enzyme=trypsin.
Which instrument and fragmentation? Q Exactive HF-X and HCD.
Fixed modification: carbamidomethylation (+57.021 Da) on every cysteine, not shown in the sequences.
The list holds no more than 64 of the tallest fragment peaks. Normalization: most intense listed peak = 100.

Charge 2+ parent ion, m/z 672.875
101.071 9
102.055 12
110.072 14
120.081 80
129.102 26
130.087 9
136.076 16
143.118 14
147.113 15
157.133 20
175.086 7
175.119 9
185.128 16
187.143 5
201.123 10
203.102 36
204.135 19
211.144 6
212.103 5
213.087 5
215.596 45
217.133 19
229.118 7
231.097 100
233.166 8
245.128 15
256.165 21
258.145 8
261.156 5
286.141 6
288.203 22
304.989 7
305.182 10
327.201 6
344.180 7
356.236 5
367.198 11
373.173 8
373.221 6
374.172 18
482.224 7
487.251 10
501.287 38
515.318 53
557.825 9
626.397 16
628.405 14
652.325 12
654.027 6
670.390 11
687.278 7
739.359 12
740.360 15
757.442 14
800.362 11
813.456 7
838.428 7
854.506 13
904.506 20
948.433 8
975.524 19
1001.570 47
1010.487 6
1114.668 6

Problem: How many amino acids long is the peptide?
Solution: 12 residues in total.

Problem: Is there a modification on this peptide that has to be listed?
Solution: No modification to report.

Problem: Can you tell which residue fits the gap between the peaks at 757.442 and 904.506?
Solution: Difference 147.064, in line with phenylalanine (F) (residue mass 147.068).

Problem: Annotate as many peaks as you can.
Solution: {"y1": 147.113, "y2": 204.135, "y3": 305.182, "y5": 515.318, "y6": 628.405, "y7": 757.442, "y8": 904.506, "y9": 1001.570, "y9++": 501.287, "y10": 1114.668, "y10++": 557.825, "b2": 231.097, "b3": 344.180, "y1-H2O": 129.102, "y1-NH3": 130.087, "b2-H2O": 213.087, "a2": 203.102, "internal LP": 211.144, "internal PF-CO": 217.133, "internal PF": 245.128, "internal PFE": 374.172, "internal ELPF": 487.251, "imm E": 102.055, "imm F": 120.081}

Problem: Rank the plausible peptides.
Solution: TELPFEIPLTGK
Estimated probability: 0.99

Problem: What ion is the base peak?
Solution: The ion at m/z 231.097 is b2, corresponding to the first 2 residues (TE), charge 1+.

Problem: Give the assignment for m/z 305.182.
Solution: Identity of m/z 305.182: y3 - the last 3 residues (TGK), charge 1+.